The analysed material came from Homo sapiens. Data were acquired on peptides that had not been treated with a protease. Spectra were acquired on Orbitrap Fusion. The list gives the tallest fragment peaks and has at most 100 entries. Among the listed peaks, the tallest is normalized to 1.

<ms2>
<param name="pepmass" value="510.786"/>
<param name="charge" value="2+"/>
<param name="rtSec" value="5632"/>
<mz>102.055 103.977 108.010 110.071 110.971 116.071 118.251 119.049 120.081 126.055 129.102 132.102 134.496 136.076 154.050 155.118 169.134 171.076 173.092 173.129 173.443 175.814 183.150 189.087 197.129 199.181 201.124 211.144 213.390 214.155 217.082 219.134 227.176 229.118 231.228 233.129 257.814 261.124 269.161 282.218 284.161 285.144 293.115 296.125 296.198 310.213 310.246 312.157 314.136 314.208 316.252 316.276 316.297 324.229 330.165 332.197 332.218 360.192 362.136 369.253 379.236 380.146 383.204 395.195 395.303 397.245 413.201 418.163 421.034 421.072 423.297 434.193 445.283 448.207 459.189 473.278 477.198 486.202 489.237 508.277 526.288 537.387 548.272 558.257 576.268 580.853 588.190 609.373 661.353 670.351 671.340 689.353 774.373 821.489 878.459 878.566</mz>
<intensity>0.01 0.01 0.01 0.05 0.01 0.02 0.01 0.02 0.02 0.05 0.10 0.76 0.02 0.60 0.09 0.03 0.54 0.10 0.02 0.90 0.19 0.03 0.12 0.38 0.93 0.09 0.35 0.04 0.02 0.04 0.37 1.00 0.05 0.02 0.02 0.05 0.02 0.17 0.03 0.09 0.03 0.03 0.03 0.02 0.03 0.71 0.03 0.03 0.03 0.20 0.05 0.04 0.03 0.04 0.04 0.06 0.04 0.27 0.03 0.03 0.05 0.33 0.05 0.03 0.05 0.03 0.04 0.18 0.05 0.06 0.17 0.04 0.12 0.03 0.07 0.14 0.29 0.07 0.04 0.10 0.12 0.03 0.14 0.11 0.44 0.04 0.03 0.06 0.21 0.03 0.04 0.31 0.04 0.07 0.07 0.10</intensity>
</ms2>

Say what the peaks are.
m/z 132.10: y1 +I
m/z 219.13: y2 +S
m/z 332.22: y3 +L
m/z 217.08: b2 +SE
m/z 380.15: b3 +Y
m/z 477.20: b4 +P
m/z 576.27: b5 +V
m/z 689.35: b6 +I
m/z 201.12: y2-H2O
m/z 314.21: y3-H2O
m/z 362.14: b3-H2O
m/z 459.19: b4-H2O
m/z 558.26: b5-H2O
m/z 671.34: b6-H2O
m/z 189.09: a2
m/z 548.27: a5
m/z 661.35: a6
m/z 169.13: internal PV-CO
m/z 197.13: internal PV
m/z 199.18: internal IL-CO
m/z 227.18: internal IL
m/z 233.13: internal YP-CO
m/z 261.12: internal YP
m/z 293.12: internal EY
m/z 310.21: internal PVI
m/z 360.19: internal YPV
m/z 423.30: internal PVIL
m/z 473.28: internal YPVI
m/z 489.24: internal EYPV
m/z 102.06: E immonium
m/z 136.08: Y immonium

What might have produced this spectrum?
SEYPVILSI [0.99]

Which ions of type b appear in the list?
b2, b3, b4, b5 and b6.